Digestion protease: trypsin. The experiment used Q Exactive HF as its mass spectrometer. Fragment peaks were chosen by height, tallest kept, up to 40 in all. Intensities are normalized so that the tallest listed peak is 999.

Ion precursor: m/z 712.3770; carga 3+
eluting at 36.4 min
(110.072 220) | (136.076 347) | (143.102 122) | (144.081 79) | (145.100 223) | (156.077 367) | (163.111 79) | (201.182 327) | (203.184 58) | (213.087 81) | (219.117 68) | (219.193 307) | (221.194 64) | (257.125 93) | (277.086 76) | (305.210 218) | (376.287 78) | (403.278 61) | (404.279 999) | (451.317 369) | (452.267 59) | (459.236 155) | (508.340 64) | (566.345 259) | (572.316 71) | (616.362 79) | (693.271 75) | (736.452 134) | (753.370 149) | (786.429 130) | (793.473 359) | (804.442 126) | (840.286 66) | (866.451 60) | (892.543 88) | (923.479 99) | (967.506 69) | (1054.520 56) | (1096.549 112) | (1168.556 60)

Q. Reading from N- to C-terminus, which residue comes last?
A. It is lysine (K).

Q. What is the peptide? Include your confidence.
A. (itraq8)-VPDSTYEM(ox)VGGLDK(itraq8)
Confidence in the match: 0.99

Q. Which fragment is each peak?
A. 404.279: b1, 451.317: y1, 793.473: y5, 136.076: Y immonium, 566.345: y2, 736.452: y4, 786.429: b5-H2O, 804.442: b5, 1096.549: b7, 892.543: y6, 213.087: int(PD), 616.362: b3, 376.287: a1, 277.086: int(EM(ox)), 693.271: int(PDSTYE), 967.506: b6

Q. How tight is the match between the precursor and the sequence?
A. The error is +0.7 ppm, given a calculated m/z of 712.3765.

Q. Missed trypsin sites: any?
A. It has none.